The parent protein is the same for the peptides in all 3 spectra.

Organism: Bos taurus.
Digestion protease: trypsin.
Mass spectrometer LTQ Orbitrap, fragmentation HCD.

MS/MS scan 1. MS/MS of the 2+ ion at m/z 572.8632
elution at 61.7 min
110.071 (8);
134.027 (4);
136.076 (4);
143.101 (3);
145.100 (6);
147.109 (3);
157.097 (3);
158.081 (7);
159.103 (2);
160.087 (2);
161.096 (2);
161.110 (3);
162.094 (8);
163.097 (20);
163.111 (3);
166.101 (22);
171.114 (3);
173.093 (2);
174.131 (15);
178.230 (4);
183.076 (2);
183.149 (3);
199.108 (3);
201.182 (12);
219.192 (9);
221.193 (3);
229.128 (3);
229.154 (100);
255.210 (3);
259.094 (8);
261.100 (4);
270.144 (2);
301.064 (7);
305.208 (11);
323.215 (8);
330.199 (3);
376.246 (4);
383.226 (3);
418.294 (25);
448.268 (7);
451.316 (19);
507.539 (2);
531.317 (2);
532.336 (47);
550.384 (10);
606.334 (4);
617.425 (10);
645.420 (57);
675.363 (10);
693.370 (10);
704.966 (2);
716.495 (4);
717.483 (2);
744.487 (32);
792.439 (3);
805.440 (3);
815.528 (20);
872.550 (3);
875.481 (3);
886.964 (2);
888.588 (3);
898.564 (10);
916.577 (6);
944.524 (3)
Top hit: [+304.2054]-LNLVATPL
Match confidence: secure, 98%
Annotated peaks: int(VA) (171.114) | int(TP) (199.108) | y2 (229.154) | int(ATP) (270.144) | intact tag (305.208) | y3 (330.199) | y4-H2O (383.226) | b1 (418.294) | b2 (532.336) | a3 (617.425) | b3 (645.420) | a4 (716.495) | b4 (744.487) | b5 (815.528) | b6-H2O (898.564) | b6 (916.577)

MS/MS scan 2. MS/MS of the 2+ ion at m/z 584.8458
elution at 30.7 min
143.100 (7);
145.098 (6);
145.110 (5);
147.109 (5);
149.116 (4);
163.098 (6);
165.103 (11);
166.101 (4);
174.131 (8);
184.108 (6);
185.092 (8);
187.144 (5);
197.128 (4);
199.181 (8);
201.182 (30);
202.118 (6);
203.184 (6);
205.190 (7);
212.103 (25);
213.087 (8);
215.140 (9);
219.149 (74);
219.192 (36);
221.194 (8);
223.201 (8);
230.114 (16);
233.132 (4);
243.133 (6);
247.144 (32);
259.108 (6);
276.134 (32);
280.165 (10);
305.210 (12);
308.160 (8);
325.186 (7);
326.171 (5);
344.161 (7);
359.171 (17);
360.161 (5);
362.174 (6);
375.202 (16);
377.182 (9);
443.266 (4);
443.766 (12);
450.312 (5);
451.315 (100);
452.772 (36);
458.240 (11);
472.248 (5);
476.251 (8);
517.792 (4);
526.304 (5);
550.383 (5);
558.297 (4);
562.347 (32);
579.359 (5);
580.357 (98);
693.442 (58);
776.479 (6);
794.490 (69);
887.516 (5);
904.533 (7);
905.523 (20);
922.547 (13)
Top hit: VFQTLEK[+304.2054]
Match confidence: secure, 98%
Annotated peaks: int(TL-CO) (187.144) | int(TL-H2O) (197.128) | int(QT-CO) (202.118) | int(QT-H2O) (212.103) | int(TL) (215.140) | a2 (219.149) | int(QT) (230.114) | int(LE) (243.133) | b2 (247.144) | int(FQ) (276.134) | intact tag (305.210) | int(FQT-H2O) (359.171) | b3 (375.202) | int(FQT) (377.182) | y1 (451.315) | y5-H2O(2+) (452.772) | b4-H2O (458.240) | b4 (476.251) | y6-H2O(2+) (526.304) | y2-H2O (562.347) | y2 (580.357) | y3 (693.442) | y4-H2O (776.479) | y4 (794.490) | y5-H2O (904.533) | y5-NH3 (905.523) | y5 (922.547)

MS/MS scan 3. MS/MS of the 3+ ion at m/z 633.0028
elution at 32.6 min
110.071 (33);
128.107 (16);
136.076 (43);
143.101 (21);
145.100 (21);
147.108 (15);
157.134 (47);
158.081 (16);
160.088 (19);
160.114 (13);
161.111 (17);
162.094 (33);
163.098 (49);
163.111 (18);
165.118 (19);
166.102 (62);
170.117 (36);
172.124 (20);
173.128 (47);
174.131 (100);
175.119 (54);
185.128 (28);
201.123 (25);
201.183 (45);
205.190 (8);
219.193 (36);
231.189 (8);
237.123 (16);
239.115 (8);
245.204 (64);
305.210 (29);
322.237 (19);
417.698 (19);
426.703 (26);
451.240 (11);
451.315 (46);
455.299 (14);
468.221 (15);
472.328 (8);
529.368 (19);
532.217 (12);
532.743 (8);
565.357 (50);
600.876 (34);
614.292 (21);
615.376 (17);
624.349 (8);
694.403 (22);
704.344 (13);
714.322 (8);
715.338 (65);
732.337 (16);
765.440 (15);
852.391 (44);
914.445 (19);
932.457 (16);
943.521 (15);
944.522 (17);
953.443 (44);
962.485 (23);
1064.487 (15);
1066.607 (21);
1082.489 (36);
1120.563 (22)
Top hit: VTYSSGHVTLSAENK[+304.2054]
Match confidence: secure, 99%
Annotated peaks: imm(H) (110.071) | imm(Y) (136.076) | a2 (173.128) | b2 (201.123) | intact tag (305.210) | y1 (451.315) | y2 (565.357) | y3 (694.403) | b7-H2O (714.322) | b14-NH3(2+) (715.338) | b7 (732.337) | y4 (765.440) | b9-H2O (914.445) | b9 (932.457) | y7 (1066.607)

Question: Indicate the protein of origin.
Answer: Complement component 5 (C5, A0A0F6QMJ3).